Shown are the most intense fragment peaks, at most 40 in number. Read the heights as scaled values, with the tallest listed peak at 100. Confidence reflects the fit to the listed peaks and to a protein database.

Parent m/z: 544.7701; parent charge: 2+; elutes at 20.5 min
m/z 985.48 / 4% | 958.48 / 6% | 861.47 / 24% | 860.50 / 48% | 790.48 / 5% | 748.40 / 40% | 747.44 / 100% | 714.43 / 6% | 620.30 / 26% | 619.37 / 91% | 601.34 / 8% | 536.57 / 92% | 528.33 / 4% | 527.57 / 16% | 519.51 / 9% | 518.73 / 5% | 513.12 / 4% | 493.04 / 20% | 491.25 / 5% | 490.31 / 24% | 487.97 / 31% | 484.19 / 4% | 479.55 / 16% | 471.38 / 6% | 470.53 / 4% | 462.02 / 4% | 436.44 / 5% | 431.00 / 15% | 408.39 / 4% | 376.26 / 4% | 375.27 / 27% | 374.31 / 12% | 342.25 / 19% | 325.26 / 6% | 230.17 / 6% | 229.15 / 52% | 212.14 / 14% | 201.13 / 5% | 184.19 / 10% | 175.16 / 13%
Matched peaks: 175.16 [y1] | 201.13 [a2] | 212.14 [b2-NH3] | 229.15 [b2] | 325.26 [b3-NH3] | 342.25 [b3] | 374.31 [y6 2+] | 375.27 [y3] | 376.26 [y3 isotope] | 431.00 [y7 2+] | 470.53 [b4] | 487.97 [y8 2+] | 490.31 [y4] | 491.25 [y4 isotope] | 601.34 [y5-H2O] | 619.37 [y5] | 620.30 [y5 isotope] | 714.43 [b6] | 747.44 [y6] | 748.40 [y6 isotope] | 860.50 [y7] | 861.47 [y7 isotope]
Shortlist: {"NNLKEDAER": "99%"}
Modified residues: none | Chemical formula: C43H73N15O18 | Theoretical neutral mass: 1087.5258 Da | Cleavages seen: 7 of 8 | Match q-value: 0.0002 | Neutral mass: 1087.526 Da | Order not fixed by the main ion series: A7-E8

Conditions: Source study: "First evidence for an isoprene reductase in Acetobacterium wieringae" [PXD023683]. Experimental condition: organism: enrichment culture (Acetobacterium wieringae and Comamonas sp.); material: cells; medium: H2/bicarbonate minimal medium; treatment: isoprene; time: 10 days. The proteins were cleaved with trypsin. Fragmentation was carried out by HCD, with Orbitrap Fusion Lumos as the instrument. MS2 resolution: low (0.5 m/z tolerance).